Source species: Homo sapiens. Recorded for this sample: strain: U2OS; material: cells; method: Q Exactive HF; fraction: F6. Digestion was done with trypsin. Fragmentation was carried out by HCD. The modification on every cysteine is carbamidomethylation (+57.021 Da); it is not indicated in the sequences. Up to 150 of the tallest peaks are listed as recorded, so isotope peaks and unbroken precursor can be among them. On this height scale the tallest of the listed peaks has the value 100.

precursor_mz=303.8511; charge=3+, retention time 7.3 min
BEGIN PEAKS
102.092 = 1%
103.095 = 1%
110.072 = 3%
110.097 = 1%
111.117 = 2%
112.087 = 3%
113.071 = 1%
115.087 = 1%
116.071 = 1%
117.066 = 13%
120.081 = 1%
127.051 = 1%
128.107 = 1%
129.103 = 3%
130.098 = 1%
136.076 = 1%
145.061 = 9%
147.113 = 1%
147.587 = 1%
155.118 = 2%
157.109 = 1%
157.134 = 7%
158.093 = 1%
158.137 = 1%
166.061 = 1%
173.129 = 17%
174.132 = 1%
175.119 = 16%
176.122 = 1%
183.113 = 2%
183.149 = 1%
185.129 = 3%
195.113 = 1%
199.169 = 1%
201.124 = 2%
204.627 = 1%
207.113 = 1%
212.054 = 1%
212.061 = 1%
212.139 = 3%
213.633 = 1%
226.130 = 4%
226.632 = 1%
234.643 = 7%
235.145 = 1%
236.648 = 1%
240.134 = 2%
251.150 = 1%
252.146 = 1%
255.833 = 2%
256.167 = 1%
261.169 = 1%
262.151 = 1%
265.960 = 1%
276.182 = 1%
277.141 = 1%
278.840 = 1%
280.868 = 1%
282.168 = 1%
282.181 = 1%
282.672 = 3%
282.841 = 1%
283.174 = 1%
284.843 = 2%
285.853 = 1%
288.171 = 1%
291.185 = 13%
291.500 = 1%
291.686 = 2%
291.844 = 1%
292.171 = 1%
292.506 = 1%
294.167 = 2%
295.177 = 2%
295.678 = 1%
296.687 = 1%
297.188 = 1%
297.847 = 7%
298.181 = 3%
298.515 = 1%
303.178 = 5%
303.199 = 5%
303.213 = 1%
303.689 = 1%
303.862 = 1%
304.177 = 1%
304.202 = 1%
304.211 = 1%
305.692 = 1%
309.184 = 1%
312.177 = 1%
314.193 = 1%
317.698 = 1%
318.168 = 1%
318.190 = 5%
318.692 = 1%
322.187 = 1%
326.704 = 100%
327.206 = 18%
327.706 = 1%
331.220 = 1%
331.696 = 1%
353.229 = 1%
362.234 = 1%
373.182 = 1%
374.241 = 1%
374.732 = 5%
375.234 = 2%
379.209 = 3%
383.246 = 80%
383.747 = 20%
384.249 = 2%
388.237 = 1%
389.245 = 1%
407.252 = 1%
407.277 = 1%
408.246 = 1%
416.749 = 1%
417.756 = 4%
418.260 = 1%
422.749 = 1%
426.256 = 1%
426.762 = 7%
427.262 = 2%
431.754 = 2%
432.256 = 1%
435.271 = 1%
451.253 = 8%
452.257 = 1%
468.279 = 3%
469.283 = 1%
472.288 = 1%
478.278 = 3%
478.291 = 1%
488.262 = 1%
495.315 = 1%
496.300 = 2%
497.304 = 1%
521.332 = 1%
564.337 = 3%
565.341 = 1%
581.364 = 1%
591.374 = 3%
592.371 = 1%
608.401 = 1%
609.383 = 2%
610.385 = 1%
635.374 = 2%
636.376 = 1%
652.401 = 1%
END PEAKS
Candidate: GSLAIHRR
Assignment confidence: 99%
Competing matches: n/a
Elemental formula: C38H68N16O10 | Matched intensity: 83% | Backbone bonds with an ion: 7 of 7 | Protein's organism: Homo sapiens | Order taken from the database: none
Marked peaks:
326.704: y5^2
383.246: y6^2
383.747: y6^2 M+1
327.206: y5^2 M+1
173.129: int SL-28
175.119: y1
291.185: y4^2
117.066: a2
145.061: b2
451.253: y3-17
157.134: int LA-28
426.762: y7^2
297.847: precursor-18^3
234.643: y3^2
318.190: y5-17^2
374.732: y6-17^2
417.756: y7-18^2
226.130: y3-17^2
110.072: immonium H
185.129: int LA
282.672: y4-17^2
564.337: y4-17
112.087: immonium R-17
298.181: precursor-18^3 M+1
468.279: y3
635.374: y5-17
201.124: int SL
240.134: b3-18
384.249: y6^2 M+2
291.686: y4^2 M+1
427.262: y7^2 M+1
284.843: y7^3
294.167: int HR
255.833: y6^3
375.234: y6-17^2 M+1
183.113: int SL-18
157.109: y1-18
127.051: b2-18
327.706: y5^2 M+2
314.193: y2-17
331.220: y2
478.291: int AIHR
581.364: y4
158.093: y1-17
283.174: y4-17^2 M+1
318.692: y5-17^2 M+1
418.260: y7-18^2 M+1
452.257: y3-17 M+1
256.167: y6^3 M+1
322.187: int AIH
174.132: int SL-28 M+1
176.122: y1 M+1
652.401: y5
407.252: int IHR
235.145: y3^2 M+1
226.632: y3-17^2 M+1
158.137: int LA-28 M+1
298.515: precursor-18^3 M+2
565.341: y4-17 M+1
251.150: int IH
435.271: int LAIH
469.283: y3 M+1
636.376: y5-17 M+1